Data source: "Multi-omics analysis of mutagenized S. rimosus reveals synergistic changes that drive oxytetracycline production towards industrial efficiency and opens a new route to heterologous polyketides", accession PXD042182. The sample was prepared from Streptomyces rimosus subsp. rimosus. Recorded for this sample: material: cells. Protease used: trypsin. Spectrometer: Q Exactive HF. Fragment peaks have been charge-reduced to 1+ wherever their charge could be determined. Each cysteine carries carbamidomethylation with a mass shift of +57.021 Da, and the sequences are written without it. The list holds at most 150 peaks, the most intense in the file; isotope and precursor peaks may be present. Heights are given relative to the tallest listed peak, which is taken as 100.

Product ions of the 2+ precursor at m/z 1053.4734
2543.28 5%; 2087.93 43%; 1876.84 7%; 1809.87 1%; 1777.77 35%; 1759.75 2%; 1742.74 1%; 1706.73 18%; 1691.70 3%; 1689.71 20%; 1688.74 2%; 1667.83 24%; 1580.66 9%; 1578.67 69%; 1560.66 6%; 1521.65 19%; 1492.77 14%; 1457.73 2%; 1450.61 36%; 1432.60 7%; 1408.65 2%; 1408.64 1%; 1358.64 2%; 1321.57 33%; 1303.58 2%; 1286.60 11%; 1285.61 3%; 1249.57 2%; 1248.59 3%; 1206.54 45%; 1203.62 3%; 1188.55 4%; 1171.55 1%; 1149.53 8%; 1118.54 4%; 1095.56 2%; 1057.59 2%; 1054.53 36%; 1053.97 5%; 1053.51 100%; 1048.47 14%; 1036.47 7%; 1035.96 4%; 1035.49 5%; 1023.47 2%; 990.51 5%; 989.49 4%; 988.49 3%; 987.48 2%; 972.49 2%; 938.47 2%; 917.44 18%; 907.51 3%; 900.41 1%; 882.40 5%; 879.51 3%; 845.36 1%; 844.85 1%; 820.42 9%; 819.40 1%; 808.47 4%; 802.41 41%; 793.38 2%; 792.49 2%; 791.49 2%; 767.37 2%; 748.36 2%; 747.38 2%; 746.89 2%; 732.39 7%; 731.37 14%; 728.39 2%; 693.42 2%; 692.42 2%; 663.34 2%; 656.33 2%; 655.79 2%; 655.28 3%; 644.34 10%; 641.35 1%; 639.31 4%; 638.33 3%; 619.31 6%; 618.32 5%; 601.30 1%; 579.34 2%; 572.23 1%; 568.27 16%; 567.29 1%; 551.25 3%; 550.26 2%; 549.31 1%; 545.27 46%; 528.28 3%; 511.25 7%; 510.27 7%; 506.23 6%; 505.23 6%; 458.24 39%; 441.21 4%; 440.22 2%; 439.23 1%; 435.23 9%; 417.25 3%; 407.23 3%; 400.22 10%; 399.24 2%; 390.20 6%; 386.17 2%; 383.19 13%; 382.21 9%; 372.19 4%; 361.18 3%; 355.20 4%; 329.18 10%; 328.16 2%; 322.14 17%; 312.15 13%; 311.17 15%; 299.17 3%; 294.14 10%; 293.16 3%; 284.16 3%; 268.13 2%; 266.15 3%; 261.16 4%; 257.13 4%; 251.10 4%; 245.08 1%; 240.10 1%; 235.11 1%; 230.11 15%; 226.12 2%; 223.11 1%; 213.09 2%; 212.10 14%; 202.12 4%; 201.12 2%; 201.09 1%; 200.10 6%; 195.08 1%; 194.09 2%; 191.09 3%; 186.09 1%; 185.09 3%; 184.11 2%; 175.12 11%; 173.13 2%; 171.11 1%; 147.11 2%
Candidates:
1. QTVAQGAEDGTMDASVSPGER 99%
PTMs: none
Calculated mass: 2104.9331 Da
Cleavages seen: 18 of 20
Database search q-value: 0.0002
Organism: Streptomyces rimosus
Precursor neutral mass: 2104.932 Da
Residues the ladder does not order: Q1-T2, G19-E20
Matched peaks: 175.12 -> y1, 361.18 -> y3, 458.24 -> y4, 545.27 -> y5, 644.34 -> y6, 731.37 -> y7, 802.41 -> y8, 917.44 -> y9, 1048.47 -> y10, 1149.53 -> y11, 1206.54 -> y12, 1321.57 -> y13, 1450.61 -> y14, 1521.65 -> y15, 1578.67 -> y16, 1706.73 -> y17, 1777.77 -> y18, 1876.84 -> y19, 230.11 -> b2, 329.18 -> b3, 400.22 -> b4, 528.28 -> b5, 900.41 -> b9, 440.22 -> y4-H2O, 441.21 -> y4-NH3, 1432.60 -> y14-H2O, 1560.66 -> y16-H2O, 1688.74 -> y17-H2O, 1689.71 -> y17-NH3, 845.36 -> y17-NH3(2+), 1759.75 -> y18-H2O, 212.10 -> b2-H2O, 213.09 -> b2-NH3, 311.17 -> b3-H2O, 312.15 -> b3-NH3, 382.21 -> b4-H2O, 383.19 -> b4-NH3, 510.27 -> b5-H2O, 511.25 -> b5-NH3, 567.29 -> b6-H2O, 568.27 -> b6-NH3, 638.33 -> b7-H2O, 639.31 -> b7-NH3, 767.37 -> b8-H2O, 882.40 -> b9-H2O, 202.12 -> a2, 171.11 -> internal VA, 173.13 -> internal TV-CO, 185.09 -> internal SP, 186.09 -> internal QG, 200.10 -> internal AQ, 201.09 -> internal AE, 201.12 -> internal TV, 245.08 -> internal ED, 257.13 -> internal AQG, 299.17 -> internal VAQ, 328.16 -> internal AQGA, 386.17 -> internal QGAE